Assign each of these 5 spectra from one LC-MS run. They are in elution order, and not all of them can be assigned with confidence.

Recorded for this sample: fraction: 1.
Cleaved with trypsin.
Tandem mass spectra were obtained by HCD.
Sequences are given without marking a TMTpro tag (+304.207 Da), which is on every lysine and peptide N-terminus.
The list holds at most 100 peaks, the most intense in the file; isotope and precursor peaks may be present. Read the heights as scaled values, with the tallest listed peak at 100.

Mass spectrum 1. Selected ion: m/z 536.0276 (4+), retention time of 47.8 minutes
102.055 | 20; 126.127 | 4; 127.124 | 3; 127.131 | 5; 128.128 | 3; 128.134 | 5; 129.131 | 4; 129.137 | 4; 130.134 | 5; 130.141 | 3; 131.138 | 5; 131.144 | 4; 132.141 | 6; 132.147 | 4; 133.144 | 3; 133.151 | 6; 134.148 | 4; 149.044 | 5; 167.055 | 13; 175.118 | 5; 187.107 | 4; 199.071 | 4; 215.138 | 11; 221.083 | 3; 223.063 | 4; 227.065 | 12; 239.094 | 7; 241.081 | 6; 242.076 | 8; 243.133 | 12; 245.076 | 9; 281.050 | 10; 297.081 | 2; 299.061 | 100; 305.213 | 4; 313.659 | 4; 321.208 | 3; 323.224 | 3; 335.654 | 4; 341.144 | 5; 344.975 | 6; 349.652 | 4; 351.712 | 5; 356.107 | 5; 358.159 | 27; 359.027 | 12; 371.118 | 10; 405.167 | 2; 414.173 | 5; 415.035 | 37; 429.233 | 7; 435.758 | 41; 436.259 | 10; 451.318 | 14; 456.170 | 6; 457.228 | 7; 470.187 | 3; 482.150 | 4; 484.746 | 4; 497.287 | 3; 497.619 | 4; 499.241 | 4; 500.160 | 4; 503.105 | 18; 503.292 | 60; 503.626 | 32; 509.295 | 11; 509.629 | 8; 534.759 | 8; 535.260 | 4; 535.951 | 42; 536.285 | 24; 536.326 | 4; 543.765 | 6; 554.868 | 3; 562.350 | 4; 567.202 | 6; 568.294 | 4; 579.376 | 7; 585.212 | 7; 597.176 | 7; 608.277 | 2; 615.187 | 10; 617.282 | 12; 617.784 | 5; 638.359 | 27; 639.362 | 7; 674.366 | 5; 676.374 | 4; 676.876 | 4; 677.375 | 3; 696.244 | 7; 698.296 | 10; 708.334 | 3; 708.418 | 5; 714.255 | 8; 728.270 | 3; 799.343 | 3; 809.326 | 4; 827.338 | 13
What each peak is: 102.055 (imm(E)); 126.127 (tag reporter); 127.124 (tag reporter); 127.131 (tag reporter); 128.128 (tag reporter); 128.134 (tag reporter); 129.131 (tag reporter); 129.137 (tag reporter); 130.134 (tag reporter); 130.141 (tag reporter); 131.138 (tag reporter); 131.144 (tag reporter); 132.141 (tag reporter); 132.147 (tag reporter); 133.144 (tag reporter); 133.151 (tag reporter); 134.148 (tag reporter); 305.213 (tag ion); 451.318 (y1); 499.241 (b6-18(2+)); 543.765 (b7(2+)); 562.350 (y2-17); 568.294 (b8-98(2+)); 579.376 (y2); 608.277 (b8-18(2+)); 617.282 (b8(2+)); 617.784 (b8(2+) M+1); 708.334 (b10-18(2+)); 708.418 (y3)
Peptide call: RNSTAT[Phospho]AM[Oxidation]VTEQK
Conf.: 0.35
Also possible: RNST[Phospho]ATAM[Oxidation]VTEQK, probability 0.15; RNS[Phospho]TATAM[Oxidation]VTEQK, probability 0.10
Positional isomers that this scan does not fully resolve.

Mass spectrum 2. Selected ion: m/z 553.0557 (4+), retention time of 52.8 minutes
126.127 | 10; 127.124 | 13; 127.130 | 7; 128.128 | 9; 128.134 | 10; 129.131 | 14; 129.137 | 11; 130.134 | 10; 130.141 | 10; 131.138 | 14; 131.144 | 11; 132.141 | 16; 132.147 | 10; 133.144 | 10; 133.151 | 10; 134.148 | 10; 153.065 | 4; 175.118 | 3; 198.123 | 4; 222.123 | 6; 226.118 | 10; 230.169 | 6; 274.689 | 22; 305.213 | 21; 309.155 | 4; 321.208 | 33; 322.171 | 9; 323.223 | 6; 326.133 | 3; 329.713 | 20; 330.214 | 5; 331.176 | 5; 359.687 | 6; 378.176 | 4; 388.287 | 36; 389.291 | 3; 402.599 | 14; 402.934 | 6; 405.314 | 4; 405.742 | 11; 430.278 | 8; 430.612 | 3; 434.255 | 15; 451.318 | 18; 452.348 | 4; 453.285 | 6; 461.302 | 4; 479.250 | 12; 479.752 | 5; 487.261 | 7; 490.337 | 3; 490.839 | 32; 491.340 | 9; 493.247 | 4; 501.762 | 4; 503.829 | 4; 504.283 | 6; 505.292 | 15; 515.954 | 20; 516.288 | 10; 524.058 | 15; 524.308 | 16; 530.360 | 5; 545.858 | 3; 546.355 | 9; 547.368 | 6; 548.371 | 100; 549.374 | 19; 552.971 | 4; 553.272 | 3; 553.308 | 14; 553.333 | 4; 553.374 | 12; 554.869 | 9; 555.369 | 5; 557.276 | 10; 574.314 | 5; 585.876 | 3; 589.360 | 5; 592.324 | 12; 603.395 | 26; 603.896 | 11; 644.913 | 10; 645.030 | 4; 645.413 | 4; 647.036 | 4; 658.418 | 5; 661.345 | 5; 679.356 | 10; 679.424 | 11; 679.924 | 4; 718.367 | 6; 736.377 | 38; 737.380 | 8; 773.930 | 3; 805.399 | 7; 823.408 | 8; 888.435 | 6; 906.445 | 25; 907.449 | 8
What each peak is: 126.127 (tag reporter); 127.124 (tag reporter); 127.130 (tag reporter); 128.128 (tag reporter); 128.134 (tag reporter); 129.131 (tag reporter); 129.137 (tag reporter); 130.134 (tag reporter); 130.141 (tag reporter); 131.138 (tag reporter); 131.144 (tag reporter); 132.141 (tag reporter); 132.147 (tag reporter); 133.144 (tag reporter); 133.151 (tag reporter); 134.148 (tag reporter); 198.123 (internal-PQ-28); 226.118 (internal-PQ); 274.689 (y2(2+)); 305.213 (tag ion); 402.599 (y5(3+)); 402.934 (y5(3+) M+1); 434.255 (b1); 451.318 (y1); 490.839 (y3(2+)); 491.340 (y3(2+) M+1); 505.292 (b2); 530.360 (y2-18); 546.355 (y4-17(2+)); 548.371 (y2); 549.374 (y2 M+1); 554.869 (y4(2+)); 555.369 (y4(2+) M+1); 574.314 (b3-18); 592.324 (b3); 603.395 (y5(2+)); 603.896 (y5(2+) M+1); 644.913 (y6-98(2+)); 645.413 (y6-98(2+) M+1); 658.418 (internal-PQK); 661.345 (b4-18); 679.356 (b4); 718.367 (b5-18); 736.377 (b5); 737.380 (b5 M+1); 805.399 (b6-18); 823.408 (b6); 906.445 (b7-98); 907.449 (b7-98 M+1)
Peptide call: EASSGST[Phospho]PQKPK
Conf.: 0.95
Formula: C74[13C]21H161N18[15N]6O32P
Backbone bonds with an ion: 11 of 11
Order not shown by the fragments: none

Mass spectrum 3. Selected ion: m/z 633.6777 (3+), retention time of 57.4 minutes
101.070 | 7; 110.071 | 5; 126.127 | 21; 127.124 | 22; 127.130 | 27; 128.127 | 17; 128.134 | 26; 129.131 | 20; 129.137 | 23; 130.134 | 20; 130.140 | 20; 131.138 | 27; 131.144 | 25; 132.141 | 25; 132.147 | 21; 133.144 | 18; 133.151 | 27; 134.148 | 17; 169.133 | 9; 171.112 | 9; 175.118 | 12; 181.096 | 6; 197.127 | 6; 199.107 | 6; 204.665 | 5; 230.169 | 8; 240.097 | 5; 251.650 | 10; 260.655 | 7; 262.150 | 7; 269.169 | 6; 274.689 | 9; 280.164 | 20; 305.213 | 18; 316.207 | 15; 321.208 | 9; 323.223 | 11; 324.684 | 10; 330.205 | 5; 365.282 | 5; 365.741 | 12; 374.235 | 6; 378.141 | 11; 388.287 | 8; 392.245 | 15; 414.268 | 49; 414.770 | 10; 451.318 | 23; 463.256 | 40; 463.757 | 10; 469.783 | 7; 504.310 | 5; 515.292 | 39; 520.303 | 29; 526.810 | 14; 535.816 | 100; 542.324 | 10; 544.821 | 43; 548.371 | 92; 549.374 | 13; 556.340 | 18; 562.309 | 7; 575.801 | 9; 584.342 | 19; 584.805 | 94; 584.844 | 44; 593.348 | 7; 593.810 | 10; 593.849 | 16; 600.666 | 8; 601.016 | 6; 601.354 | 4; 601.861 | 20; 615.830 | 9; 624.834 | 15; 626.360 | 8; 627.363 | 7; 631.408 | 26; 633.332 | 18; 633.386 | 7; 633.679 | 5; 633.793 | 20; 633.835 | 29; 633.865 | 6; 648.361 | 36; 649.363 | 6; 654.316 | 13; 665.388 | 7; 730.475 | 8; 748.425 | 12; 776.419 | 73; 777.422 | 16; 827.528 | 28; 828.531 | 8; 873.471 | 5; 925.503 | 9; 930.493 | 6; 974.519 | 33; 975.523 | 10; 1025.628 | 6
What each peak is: 101.070 (imm(Q)); 126.127 (tag reporter); 127.124 (tag reporter); 127.130 (tag reporter); 128.127 (tag reporter); 128.134 (tag reporter); 129.131 (tag reporter); 129.137 (tag reporter); 130.134 (tag reporter); 130.140 (tag reporter); 131.138 (tag reporter); 131.144 (tag reporter); 132.141 (tag reporter); 132.147 (tag reporter); 133.144 (tag reporter); 133.151 (tag reporter); 134.148 (tag reporter); 274.689 (y2(2+)); 305.213 (tag ion); 316.207 (y3-98(2+)); 365.741 (y4-98(2+)); 378.141 (internal-PVT[Phospho]); 392.245 (b1); 414.268 (y5-98(2+)); 414.770 (y5-98(2+) M+1); 451.318 (y1); 463.256 (y5(2+)); 463.757 (y5(2+) M+1); 520.303 (b2); 548.371 (y2); 549.374 (y2 M+1); 562.309 (y7(2+)); 601.016 (p-98(3+)); 601.354 (p-98(3+) M+1); 631.408 (y3-98); 633.679 (p(3+)); 648.361 (b3); 649.363 (b3 M+1); 730.475 (y4-98); 748.425 (a4); 776.419 (b4); 777.422 (b4 M+1); 827.528 (y5-98); 828.531 (y5-98 M+1); 873.471 (b5); 925.503 (y5); 974.519 (b6); 975.523 (b6 M+1); 1025.628 (y7-98)
Peptide call: SQQQPTPVT[Phospho]PK
Conf.: 0.99
Formula: C68[13C]14H138N17[15N]4O27P
Backbone bonds with an ion: 8 of 10
Order not shown by the fragments: P7-T9

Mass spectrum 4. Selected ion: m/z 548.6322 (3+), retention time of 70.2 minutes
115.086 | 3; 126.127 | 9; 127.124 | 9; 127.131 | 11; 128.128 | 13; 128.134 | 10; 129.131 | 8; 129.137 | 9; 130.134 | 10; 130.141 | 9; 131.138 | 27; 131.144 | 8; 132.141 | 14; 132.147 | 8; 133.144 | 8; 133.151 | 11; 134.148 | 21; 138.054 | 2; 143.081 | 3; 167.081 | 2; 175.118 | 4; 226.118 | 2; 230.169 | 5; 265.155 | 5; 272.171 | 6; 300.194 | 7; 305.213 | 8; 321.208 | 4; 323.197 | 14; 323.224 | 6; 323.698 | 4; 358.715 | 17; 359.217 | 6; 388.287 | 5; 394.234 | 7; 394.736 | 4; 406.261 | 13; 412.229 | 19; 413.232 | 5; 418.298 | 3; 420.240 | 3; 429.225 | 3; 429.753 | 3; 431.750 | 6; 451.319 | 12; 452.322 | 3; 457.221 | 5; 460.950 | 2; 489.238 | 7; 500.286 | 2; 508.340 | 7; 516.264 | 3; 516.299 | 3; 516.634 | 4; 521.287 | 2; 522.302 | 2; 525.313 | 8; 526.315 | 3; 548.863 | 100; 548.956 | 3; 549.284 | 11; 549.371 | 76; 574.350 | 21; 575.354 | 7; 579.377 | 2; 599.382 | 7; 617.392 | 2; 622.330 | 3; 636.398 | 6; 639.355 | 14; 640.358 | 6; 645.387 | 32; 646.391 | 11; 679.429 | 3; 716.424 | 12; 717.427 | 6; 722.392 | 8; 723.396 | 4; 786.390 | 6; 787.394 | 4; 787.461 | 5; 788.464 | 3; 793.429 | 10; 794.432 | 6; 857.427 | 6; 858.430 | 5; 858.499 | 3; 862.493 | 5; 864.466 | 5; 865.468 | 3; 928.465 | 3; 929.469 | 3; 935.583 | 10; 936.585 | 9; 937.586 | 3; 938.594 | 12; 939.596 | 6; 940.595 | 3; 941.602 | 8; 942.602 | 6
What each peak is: 126.127 (tag reporter); 127.124 (tag reporter); 127.131 (tag reporter); 128.128 (tag reporter); 128.134 (tag reporter); 129.131 (tag reporter); 129.137 (tag reporter); 130.134 (tag reporter); 130.141 (tag reporter); 131.138 (tag reporter); 131.144 (tag reporter); 132.141 (tag reporter); 132.147 (tag reporter); 133.144 (tag reporter); 133.151 (tag reporter); 134.148 (tag reporter); 175.118 (y1); 272.171 (y2); 305.213 (tag ion); 406.261 (b1); 412.229 (y4); 413.232 (y4 M+1); 525.313 (y5); 526.315 (y5 M+1); 574.350 (b3); 575.354 (b3 M+1); 617.392 (a4); 622.330 (y6-17); 639.355 (y6); 640.358 (y6 M+1); 645.387 (b4); 646.391 (b4 M+1); 716.424 (b5); 717.427 (b5 M+1); 722.392 (y7-64); 723.396 (y7-64 M+1); 786.390 (y7); 787.394 (y7 M+1); 787.461 (b6); 788.464 (b6 M+1); 793.429 (y8-64); 794.432 (y8-64 M+1); 857.427 (y8); 858.430 (y8 M+1); 858.499 (b7); 864.466 (y9-64); 865.468 (y9-64 M+1); 928.465 (y9)
Peptide call: TPAAAAAM[Oxidation]NLAS[Dehydrated]PR
Conf.: 0.90
Formula: C64[13C]7H119N19[15N]2O21S
Backbone bonds with an ion: 11 of 13
Order not shown by the fragments: P2-A3, A11-S12

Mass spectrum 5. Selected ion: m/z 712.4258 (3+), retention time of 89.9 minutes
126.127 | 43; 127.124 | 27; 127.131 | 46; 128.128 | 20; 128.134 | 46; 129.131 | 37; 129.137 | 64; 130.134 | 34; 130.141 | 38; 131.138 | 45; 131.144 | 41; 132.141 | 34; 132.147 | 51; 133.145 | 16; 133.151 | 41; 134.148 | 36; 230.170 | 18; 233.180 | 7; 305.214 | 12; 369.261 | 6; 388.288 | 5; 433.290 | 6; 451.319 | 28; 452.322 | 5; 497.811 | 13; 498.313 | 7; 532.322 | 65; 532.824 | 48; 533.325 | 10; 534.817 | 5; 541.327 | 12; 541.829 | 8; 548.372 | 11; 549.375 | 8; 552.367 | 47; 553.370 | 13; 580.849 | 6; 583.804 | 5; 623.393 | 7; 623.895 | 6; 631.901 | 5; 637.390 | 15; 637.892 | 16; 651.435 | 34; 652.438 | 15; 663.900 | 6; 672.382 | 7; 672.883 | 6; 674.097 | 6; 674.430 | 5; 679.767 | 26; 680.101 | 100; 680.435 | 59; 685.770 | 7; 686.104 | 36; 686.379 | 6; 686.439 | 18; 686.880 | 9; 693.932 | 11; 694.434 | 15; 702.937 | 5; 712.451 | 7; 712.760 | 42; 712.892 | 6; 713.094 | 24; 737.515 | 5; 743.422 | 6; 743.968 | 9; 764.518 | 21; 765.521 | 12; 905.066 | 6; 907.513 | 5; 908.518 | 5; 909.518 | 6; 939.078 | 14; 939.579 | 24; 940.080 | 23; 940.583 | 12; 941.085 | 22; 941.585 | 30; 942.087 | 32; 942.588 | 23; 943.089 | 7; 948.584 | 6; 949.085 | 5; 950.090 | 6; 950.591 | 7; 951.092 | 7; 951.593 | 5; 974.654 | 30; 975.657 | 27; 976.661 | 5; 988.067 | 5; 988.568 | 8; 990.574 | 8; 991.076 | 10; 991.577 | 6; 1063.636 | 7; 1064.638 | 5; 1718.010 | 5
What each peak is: 126.127 (tag reporter); 127.124 (tag reporter); 127.131 (tag reporter); 128.128 (tag reporter); 128.134 (tag reporter); 129.131 (tag reporter); 129.137 (tag reporter); 130.134 (tag reporter); 130.141 (tag reporter); 131.138 (tag reporter); 131.144 (tag reporter); 132.141 (tag reporter); 132.147 (tag reporter); 133.145 (tag reporter); 133.151 (tag reporter); 134.148 (tag reporter); 305.214 (tag ion); 369.261 (b1(2+)); 433.290 (b2(2+)); 451.319 (y1); 452.322 (y1 M+1); 497.811 (b3(2+)); 498.313 (b3(2+) M+1); 532.322 (b4-98(2+)); 532.824 (b4-98(2+) M+1); 533.325 (b4-98(2+) M+2); 552.367 (y2); 553.370 (y2 M+1); 580.849 (b5-98(2+)); 637.390 (b6-98(2+)); 637.892 (b6-98(2+) M+1); 651.435 (y3); 652.438 (y3 M+1); 679.767 (p-98(3+)); 686.379 (b6(2+)); 686.880 (b6(2+) M+1); 693.932 (b7-98(2+)); 694.434 (b7-98(2+) M+1); 737.515 (b1); 764.518 (y4); 765.521 (y4 M+1); 974.654 (y6); 975.657 (y6 M+1); 976.661 (y6 M+2); 1063.636 (b4-98); 1064.638 (b4-98 M+1)
Peptide call: KQES[Phospho]PLLVTK
Conf.: 0.99
Formula: C75[13C]21H167N16[15N]6O28P
Backbone bonds with an ion: 8 of 9
Order not shown by the fragments: P5-L6